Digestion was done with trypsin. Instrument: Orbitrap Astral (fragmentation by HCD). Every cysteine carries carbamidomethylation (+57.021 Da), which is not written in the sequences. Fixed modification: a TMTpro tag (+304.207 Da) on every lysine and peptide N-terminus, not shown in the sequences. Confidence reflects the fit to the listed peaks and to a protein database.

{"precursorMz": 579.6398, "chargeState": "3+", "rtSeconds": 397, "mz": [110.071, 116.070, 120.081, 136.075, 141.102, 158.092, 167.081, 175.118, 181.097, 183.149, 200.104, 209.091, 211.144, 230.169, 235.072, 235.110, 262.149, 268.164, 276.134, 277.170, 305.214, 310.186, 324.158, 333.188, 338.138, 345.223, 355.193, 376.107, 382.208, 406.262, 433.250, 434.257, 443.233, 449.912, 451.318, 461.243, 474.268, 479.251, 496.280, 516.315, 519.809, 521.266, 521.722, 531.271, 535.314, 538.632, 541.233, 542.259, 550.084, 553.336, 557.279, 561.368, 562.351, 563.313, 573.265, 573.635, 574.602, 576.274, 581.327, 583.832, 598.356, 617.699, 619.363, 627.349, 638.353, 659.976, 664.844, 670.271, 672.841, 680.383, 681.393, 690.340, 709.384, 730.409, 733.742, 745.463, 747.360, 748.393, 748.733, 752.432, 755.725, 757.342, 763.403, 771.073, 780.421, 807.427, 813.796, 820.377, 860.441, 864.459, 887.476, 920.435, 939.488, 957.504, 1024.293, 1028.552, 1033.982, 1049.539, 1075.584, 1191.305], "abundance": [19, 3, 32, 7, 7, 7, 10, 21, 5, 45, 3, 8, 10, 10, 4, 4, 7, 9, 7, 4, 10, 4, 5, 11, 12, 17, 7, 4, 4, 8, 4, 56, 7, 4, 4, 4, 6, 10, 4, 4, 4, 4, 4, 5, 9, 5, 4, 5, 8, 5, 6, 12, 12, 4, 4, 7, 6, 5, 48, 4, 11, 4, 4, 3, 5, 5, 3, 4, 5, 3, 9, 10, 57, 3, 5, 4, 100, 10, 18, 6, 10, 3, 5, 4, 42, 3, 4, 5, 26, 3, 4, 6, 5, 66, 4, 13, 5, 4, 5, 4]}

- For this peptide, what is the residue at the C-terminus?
  It is arginine (R).

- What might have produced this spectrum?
  EFQAPIGSEEGLR
Certainty: 99%

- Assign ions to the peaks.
  120.08 (immonium F), 158.09 (y1-NH3), 175.12 (y1), 183.15 (int(PI-CO)), 200.10 (int(QA)), 211.14 (int(PI)), 268.16 (int(PIG)), 276.13 (int(FQ)), 305.21 (whole tag), 345.22 (y3), 406.26 (a1), 434.26 (b1), 474.27 (y4), 479.25 (y9^2), 553.34 (a2), 563.31 (b2-H2O), 573.64 (precursor-H2O^3), 581.33 (b2), 681.39 (a3), 690.34 (y6), 709.38 (b3), 747.36 (y7), 763.40 (b4-NH3), 780.42 (b4), 860.44 (y8), 939.49 (y9-H2O), 957.50 (y9), 1028.55 (y10)

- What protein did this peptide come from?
  Exonuclease 3'-5' domain-containing protein 2 (EXD2, Q9NVH0), residues 480 to 492.

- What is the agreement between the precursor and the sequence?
  Since the calculated m/z is 579.6428, the error works out to -5.2 ppm.